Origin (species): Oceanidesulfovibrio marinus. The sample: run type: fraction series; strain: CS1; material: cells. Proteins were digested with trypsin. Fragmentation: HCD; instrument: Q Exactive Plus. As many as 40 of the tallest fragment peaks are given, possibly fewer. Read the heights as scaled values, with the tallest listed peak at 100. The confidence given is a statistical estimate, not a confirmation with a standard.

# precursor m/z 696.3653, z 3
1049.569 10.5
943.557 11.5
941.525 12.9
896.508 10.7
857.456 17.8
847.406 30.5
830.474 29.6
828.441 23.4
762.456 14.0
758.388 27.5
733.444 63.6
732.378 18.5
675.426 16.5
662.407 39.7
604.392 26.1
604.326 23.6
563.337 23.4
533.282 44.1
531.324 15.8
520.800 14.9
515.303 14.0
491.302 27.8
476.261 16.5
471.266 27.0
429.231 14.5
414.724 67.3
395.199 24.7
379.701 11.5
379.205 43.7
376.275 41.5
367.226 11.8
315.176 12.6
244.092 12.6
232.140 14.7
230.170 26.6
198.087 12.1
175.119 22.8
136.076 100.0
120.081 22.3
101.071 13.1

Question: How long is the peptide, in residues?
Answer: Peptide length = 18 residues.

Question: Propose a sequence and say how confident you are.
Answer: (tmt)-YGLVAYGSSLDQAGPFGR (secure, 99%)

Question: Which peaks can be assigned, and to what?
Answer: 101.071 = imm Q | 120.081 = imm F | 136.076 = imm Y | 175.119 = y1 | 230.170 = intact tag | 232.140 = y2 | 244.092 = DQ internal | 379.205 = y3 | 476.261 = y4 | 533.282 = y5 | 563.337 = b3 | 662.407 = b4 | 732.378 = y7 | 733.444 = b5 | 847.406 = y8 | 896.508 = b6
Probably mixed in: (tmt)-EAAQQALVDATSALDK(tmt), charge 3, m/z 697.06; its peaks: 376.275 = y1 | 491.302 = y2 | 675.426 = y4 | 762.456 = y5 | 828.441 = b6 | 941.525 = b7 | 1049.569 = y8